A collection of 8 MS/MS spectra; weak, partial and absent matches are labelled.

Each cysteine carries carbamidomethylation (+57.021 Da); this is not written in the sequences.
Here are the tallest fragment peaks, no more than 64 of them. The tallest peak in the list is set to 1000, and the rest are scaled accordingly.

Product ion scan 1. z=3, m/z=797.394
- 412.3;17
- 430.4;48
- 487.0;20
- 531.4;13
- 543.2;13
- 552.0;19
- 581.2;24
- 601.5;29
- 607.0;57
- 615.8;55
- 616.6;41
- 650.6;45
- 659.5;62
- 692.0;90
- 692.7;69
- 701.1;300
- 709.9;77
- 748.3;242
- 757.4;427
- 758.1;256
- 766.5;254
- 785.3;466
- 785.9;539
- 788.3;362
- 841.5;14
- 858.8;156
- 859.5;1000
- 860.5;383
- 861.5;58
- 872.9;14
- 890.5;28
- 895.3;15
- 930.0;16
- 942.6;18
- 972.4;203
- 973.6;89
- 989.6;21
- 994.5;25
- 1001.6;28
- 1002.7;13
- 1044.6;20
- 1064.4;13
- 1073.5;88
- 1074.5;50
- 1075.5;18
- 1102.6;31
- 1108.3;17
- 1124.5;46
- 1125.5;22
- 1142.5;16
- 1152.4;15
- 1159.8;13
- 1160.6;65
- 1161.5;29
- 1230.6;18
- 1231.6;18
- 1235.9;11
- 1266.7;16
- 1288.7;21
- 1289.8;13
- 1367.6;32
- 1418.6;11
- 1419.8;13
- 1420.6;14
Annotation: 859.5 [y_7], 430.4 [y_7^2], 972.4 [y_8 +L], 487.0 [y_8^2], 1073.5 [y_9 +T], 1160.6 [y_10 +S], 1288.7 [y_12 +GA], 601.5 [b_6], 1102.6 [b_11], 615.8 [b_13^2 +GA], 659.5 [b_14^2 +S], 709.9 [b_15^2 +T], 766.5 [b_16^2 +L], 607.0 [b_13-18^2], 701.1 [b_15-18^2], 757.4 [b_16-18^2], 860.5 [y_7 isotope], 973.6 [y_8 isotope], 1074.5 [y_9 isotope], 1161.5 [y_10 isotope], 1289.8 [y_12 isotope]
Leading candidate: GTGKEQSISITGASTLPN[Deamidated]EEVDR
Conf.: 85%
Alternatives: anything else (confidence 15%)
Theoretical neutral mass: 2389.1609 Da

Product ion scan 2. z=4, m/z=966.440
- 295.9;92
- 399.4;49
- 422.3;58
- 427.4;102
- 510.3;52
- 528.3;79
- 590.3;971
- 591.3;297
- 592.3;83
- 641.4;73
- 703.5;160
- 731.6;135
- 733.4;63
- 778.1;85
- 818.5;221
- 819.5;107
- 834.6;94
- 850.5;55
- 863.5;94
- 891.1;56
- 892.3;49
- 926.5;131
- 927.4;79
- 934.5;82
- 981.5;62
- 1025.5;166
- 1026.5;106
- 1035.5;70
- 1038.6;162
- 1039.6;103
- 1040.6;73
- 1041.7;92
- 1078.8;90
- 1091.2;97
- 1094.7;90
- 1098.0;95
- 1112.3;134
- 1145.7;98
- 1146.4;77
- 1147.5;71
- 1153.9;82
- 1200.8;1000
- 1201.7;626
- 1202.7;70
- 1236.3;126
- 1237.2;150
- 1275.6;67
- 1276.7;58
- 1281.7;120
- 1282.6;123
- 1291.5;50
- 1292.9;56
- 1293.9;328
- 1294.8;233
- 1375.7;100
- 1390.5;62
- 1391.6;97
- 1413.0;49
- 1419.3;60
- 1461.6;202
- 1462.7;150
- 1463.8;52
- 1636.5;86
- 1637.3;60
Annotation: 422.3 [y_3 +SCR], 590.3 [y_5 +PA], 295.9 [y_5^2], 703.5 [y_6 +L], 818.5 [y_7 +D], 981.5 [y_8 +Y], 1038.6 [y_9 +G], 1281.7 [y_12 +GDA], 641.4 [y_12^2], 778.1 [y_15^2 +DSA], 834.6 [y_16^2 +L], 891.1 [y_17^2 +I], 1094.7 [y_20^2 +DEY], 1200.8 [y_22^2 +PD], 1236.3 [y_23^2 +A], 1293.9 [y_24^2 +D], 427.4 [b_4], 528.3 [b_5 +T], 926.5 [b_9], 1025.5 [b_10 +V], 1275.6 [b_12 +SY], 1390.5 [b_13 +D], 1461.6 [b_14 +A], 731.6 [b_14^2], 1098.0 [b_20^2], 1153.9 [b_21^2 +L], 1636.5 [b_31^2], 510.3 [b_5-18], 591.3 [y_5 isotope], 819.5 [y_7 isotope], 927.4 [b_9 isotope], 1026.5 [b_10 isotope], 1039.6 [y_9 isotope], 1276.7 [b_12 isotope], 1462.7 [b_14 isotope]
Leading candidate: VTLITPDGEVSYDAPDDEYILDSAGDAGYDLPASCR isolated at M+2
Conf.: 99%
Alternatives: none close
Theoretical neutral mass: 3859.7258 Da

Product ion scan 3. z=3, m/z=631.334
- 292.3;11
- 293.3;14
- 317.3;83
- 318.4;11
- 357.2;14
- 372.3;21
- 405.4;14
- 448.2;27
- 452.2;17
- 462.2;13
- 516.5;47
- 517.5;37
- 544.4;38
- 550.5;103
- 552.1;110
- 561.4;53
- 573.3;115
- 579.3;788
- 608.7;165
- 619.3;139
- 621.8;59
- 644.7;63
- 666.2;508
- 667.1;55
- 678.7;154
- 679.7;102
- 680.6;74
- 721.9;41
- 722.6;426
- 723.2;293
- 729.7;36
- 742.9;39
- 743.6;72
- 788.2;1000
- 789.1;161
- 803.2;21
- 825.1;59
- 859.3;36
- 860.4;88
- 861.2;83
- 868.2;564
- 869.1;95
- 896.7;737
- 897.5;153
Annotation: 516.5 [y_9^2], 552.1 [y_10^2 +A], 608.7 [y_11^2 +L], 666.2 [y_12^2 +D], 722.6 [y_13^2 +L], 788.2 [y_14^2 +M], 868.2 [y_15^2 +C], 579.3 [y_15^3], 896.7 [y_16^2 +G], 317.3 [b_3 +VGC], 448.2 [b_4 +M], 561.4 [b_5 +L], 860.4 [b_8 +DLA], 550.5 [b_10-18^2]
Leading candidate: VGCMLDLAEQTGVITRK isolated at M+1
Conf.: 99%
Alternatives: none close
Theoretical neutral mass: 1889.9703 Da

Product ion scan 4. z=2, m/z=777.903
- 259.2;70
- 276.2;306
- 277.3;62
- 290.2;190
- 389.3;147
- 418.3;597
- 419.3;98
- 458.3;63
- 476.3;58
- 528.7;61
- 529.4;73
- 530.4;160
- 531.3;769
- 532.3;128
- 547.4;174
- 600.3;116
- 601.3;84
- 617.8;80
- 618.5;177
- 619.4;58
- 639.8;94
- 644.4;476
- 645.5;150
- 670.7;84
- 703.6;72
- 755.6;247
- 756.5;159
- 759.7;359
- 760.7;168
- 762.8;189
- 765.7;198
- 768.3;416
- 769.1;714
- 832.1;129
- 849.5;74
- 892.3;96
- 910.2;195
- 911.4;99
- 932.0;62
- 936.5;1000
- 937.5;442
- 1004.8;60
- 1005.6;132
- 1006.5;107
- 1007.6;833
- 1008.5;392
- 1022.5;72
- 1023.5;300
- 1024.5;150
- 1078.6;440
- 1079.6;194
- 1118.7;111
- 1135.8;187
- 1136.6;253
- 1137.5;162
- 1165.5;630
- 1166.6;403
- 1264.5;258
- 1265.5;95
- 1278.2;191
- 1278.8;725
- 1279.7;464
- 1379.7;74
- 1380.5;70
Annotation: 290.2 [y_2 +DR], 418.3 [y_3 +Q], 531.3 [y_4 +L], 644.4 [y_5 +I], 936.5 [y_7 +YE], 1007.6 [y_8 +A], 1078.6 [y_9 +A], 1165.5 [y_10 +S], 1278.8 [y_11 +L], 639.8 [y_11^2], 276.2 [b_2 +FQ], 389.3 [b_3 +L], 476.3 [b_4 +S], 547.4 [b_5 +A], 618.5 [b_6 +A], 1023.5 [b_9 +YEI], 1136.6 [b_10 +L], 1379.7 [b_12 +QD], 259.2 [b_2-17], 458.3 [b_4-18], 529.4 [b_5-18], 600.3 [b_6-18], 1005.6 [b_9-18], 1118.7 [b_10-18], 768.3 [parent-18^2], 419.3 [y_3 isotope], 532.3 [y_4 isotope], 619.4 [b_6 isotope], 645.5 [y_5 isotope], 937.5 [y_7 isotope], 1008.5 [y_8 isotope], 1024.5 [b_9 isotope], 1079.6 [y_9 isotope], 1137.5 [b_10 isotope], 1166.6 [y_10 isotope], 1279.7 [y_11 isotope], 1380.5 [b_12 isotope]
Leading candidate: FQLSAAYEILQDR isolated at M+1
Conf.: 99%
Alternatives: none close
Theoretical neutral mass: 1552.7886 Da

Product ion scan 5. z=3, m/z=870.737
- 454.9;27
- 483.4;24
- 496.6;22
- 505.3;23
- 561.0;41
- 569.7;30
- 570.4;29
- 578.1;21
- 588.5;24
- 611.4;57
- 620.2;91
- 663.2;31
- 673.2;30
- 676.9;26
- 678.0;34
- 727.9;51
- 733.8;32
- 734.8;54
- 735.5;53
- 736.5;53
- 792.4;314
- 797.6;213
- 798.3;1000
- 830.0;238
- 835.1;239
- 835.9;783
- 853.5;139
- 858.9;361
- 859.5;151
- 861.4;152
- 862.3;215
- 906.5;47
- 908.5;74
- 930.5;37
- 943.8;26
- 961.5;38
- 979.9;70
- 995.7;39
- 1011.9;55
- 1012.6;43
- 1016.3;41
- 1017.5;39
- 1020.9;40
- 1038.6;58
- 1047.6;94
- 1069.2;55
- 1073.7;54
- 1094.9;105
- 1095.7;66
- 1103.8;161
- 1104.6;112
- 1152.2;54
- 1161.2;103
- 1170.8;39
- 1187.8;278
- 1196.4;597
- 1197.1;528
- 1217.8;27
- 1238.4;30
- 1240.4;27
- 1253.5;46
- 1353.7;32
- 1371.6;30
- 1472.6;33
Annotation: 588.5 [y_6], 1371.6 [y_12], 1472.6 [y_13 +T], 908.5 [b_10], 454.9 [b_10^2], 505.3 [b_11^2 +T], 569.7 [b_12^2 +E], 620.2 [b_13^2 +T], 734.8 [b_15^2 +NN[Deamidated]], 930.5 [b_18^2 +YID], 1011.9 [b_19^2 +Y], 1047.6 [b_20^2 +A], 1103.8 [b_21^2 +I], 1161.2 [b_22^2 +N], 1196.4 [b_23^2 +A], 961.5 [y_9-18], 1094.9 [b_21-18^2], 1187.8 [b_23-18^2]
Leading candidate: ANHGLTGDAATETNN[Deamidated]YIDYAINALS
Conf.: 55%
Alternatives: ANHGLTGDAATETN[Deamidated]NYIDYAINALS (confidence 45%)
The fragments leave the site open.

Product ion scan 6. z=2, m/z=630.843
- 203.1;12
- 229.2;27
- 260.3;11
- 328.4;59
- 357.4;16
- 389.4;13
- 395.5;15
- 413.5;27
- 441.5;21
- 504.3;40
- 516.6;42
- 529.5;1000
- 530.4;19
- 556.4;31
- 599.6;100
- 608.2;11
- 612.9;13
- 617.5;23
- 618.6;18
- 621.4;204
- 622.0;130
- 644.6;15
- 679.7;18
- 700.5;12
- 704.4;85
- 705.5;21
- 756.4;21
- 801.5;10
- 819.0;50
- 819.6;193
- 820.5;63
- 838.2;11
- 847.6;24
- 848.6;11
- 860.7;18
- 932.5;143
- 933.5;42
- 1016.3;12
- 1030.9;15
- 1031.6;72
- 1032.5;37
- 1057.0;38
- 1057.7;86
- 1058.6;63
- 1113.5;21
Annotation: 260.3 [y_2 +IK], 504.3 [y_4 +DE], 617.5 [y_5 +L], 704.4 [y_6 +S], 819.6 [y_7 +D], 932.5 [y_8 +L], 1031.6 [y_9 +V], 516.6 [y_9^2], 229.2 [b_2 +LD], 328.4 [b_3 +V], 441.5 [b_4 +L], 556.4 [b_5 +D], 756.4 [b_7 +SL], 1113.5 [b_10 +DEI], 413.5 [a_4], 621.4 [parent-18^2], 705.5 [y_6 isotope], 820.5 [y_7 isotope], 933.5 [y_8 isotope], 1032.5 [y_9 isotope]
Leading candidate: LDVLDSLDEIK isolated at M+1
Conf.: 99%
Alternatives: none close
Theoretical neutral mass: 1258.6656 Da

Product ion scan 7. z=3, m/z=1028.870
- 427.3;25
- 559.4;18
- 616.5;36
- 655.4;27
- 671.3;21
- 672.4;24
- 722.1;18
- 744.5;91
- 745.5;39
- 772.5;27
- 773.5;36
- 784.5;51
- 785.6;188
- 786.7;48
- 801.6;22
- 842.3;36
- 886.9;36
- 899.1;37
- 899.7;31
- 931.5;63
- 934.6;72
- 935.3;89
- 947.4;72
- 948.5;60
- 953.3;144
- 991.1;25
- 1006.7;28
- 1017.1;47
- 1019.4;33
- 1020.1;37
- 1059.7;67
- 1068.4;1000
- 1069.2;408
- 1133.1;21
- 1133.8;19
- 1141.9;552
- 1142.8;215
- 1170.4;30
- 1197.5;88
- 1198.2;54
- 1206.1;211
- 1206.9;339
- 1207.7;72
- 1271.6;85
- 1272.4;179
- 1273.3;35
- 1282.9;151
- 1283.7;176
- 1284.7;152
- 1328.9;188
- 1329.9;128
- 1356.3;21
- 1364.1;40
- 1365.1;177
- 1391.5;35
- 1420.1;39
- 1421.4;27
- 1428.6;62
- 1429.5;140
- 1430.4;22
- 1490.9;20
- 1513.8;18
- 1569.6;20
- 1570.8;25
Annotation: 616.5 [y_6], 744.5 [y_7 +K], 1006.7 [y_9 +FD], 1569.6 [y_14], 785.6 [y_14^2], 899.1 [y_16^2 +NI], 934.6 [y_17^2 +A], 991.1 [y_18^2 +L], 1068.4 [y_20^2 +PG], 1141.9 [y_21^2 +F], 1206.1 [y_22^2 +E], 1271.6 [y_23^2 +M], 1328.9 [y_24^2 +N], 427.3 [b_4], 672.4 [b_6 +NM], 801.6 [b_7 +E], 1513.8 [b_14], 1282.9 [b_23^2], 784.5 [b_7-17], 931.5 [b_8-17], 1197.5 [b_11-18 or y_22-18^2], 745.5 [y_7 isotope]
Leading candidate: LIEANMEFPGLANIPSHLEFDKPTLTGK isolated at M+2
Conf.: 99%
Alternatives: none close
Theoretical neutral mass: 3081.5845 Da

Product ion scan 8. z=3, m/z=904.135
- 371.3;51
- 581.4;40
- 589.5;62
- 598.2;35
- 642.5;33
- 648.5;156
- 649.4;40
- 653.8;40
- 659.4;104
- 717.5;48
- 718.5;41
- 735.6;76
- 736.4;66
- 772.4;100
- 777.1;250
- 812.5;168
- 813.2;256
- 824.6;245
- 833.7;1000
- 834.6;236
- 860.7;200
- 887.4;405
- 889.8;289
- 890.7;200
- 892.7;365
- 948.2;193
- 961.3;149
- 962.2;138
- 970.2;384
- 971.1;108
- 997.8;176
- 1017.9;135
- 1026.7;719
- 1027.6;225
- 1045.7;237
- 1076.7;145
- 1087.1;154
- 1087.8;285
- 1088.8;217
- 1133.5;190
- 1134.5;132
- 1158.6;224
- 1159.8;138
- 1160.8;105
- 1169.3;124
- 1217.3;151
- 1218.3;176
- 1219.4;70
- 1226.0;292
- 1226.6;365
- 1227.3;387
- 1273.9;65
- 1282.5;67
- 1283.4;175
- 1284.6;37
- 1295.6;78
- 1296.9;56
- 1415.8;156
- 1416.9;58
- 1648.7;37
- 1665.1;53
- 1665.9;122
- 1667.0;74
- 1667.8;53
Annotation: 589.5 [y_5], 717.5 [y_6 +Q], 887.4 [y_8 +AV], 1087.8 [y_10 +SI], 1158.6 [y_11 +A], 1295.6 [y_12 +H], 648.5 [y_12^2], 1665.9 [y_16], 833.7 [y_16^2], 889.8 [y_17^2 +L], 970.2 [y_18^2 +C], 1026.7 [y_19^2 +L], 1133.5 [y_21^2 +N[Deamidated]V], 1226.6 [y_23^2 +GK], 860.7 [y_24^3 +Q], 659.4 [b_6], 772.4 [b_7 +L], 1045.7 [b_9 +CL], 1415.8 [b_13], 777.1 [b_14^2 +H], 948.2 [b_18^2], 997.8 [b_19^2 +V], 1218.3 [b_23^2], 371.3 [y_3-18], 824.6 [y_16-18^2], 1217.3 [y_23-18^2], 1273.9 [b_24-18^2], 1088.8 [y_10 isotope], 1159.8 [y_11 isotope], 1416.9 [b_13 isotope], 1667.0 [y_16 isotope]
Leading candidate: MQGKN[Deamidated]VLCLPGTDHASIAVQSILEK
Conf.: 75%
Alternatives: MQ[Deamidated]GKNVLCLPGTDHASIAVQSILEK (confidence 5%); anything else (confidence 20%)
The fragments leave the site open.

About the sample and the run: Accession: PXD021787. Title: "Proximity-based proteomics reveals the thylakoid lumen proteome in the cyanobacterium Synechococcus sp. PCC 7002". The study's record names Synechococcus sp. and Picosynechococcus sp. PCC 7002. Proteolysis: trypsin. The measurements were made on Q Exactive HF-X. The fragment scans are low resolution (about ±0.5 m/z).